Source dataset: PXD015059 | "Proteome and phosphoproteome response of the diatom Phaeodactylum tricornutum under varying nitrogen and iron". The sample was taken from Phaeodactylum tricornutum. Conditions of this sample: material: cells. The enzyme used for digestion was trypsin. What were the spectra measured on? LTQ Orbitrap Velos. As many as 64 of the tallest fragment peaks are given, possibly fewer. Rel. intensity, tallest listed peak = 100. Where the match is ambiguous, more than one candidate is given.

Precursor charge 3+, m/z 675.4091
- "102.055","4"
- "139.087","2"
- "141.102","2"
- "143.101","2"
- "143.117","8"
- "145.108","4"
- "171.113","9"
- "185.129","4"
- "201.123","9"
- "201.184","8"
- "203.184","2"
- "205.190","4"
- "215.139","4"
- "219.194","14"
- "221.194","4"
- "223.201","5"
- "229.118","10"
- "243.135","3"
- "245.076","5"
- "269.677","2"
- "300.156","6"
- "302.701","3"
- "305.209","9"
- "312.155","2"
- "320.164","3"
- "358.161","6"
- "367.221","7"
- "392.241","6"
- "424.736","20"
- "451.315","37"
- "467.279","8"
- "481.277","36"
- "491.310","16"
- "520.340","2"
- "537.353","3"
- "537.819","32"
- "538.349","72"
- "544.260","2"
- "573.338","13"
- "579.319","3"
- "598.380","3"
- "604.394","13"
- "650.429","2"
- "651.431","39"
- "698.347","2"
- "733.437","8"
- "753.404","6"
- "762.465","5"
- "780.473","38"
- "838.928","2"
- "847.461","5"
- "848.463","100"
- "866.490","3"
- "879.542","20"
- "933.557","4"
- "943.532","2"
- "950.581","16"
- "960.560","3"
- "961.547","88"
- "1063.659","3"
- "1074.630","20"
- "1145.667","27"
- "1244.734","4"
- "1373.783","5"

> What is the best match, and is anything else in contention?
[iTRAQ8plex]-SVLEDIIAVEISK[iTRAQ8plex] (prob. 99%)

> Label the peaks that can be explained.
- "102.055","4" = immonium E
- "139.087","2" = ?
- "141.102","2" = ?
- "143.101","2" = ?
- "143.117","8" = internal-AV-28
- "145.108","4" = ?
- "171.113","9" = internal-AV
- "185.129","4" = internal-IA
- "201.123","9" = internal-IS
- "201.184","8" = ?
- "203.184","2" = ?
- "205.190","4" = ?
- "215.139","4" = internal-LE-28
- "219.194","14" = ?
- "221.194","4" = ?
- "223.201","5" = ?
- "229.118","10" = internal-DI
- "243.135","3" = internal-LE
- "245.076","5" = internal-ED
- "269.677","2" = y(2)^2
- "300.156","6" = internal-AVE
- "302.701","3" = ?
- "305.209","9" = tag ion
- "312.155","2" = ?
- "320.164","3" = ?
- "358.161","6" = internal-LED
- "367.221","7" = ?
- "392.241","6" = b(1)
- "424.736","20" = ?
- "451.315","37" = y(1)
- "467.279","8" = y(6)-17^2
- "481.277","36" = ?
- "491.310","16" = b(2)
- "520.340","2" = y(2)-18
- "537.353","3" = ?
- "537.819","32" = ?
- "538.349","72" = y(2)
- "544.260","2" = ?
- "573.338","13" = ?
- "579.319","3" = ?
- "598.380","3" = ?
- "604.394","13" = b(3)
- "650.429","2" = ?
- "651.431","39" = y(3)
- "698.347","2" = ?
- "733.437","8" = b(4)
- "753.404","6" = ?
- "762.465","5" = y(4)-18
- "780.473","38" = y(4)
- "838.928","2" = ?
- "847.461","5" = ?
- "848.463","100" = b(5)
- "866.490","3" = ?
- "879.542","20" = y(5)
- "933.557","4" = y(6)-17
- "943.532","2" = b(6)-18
- "950.581","16" = y(6)
- "960.560","3" = ?
- "961.547","88" = b(6)
- "1063.659","3" = y(7)
- "1074.630","20" = b(7)
- "1145.667","27" = b(8)
- "1244.734","4" = b(9)
- "1373.783","5" = b(10)

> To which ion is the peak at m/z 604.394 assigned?
m/z 604.394 = b(3); the first 3 residues (SVL), charge 1+.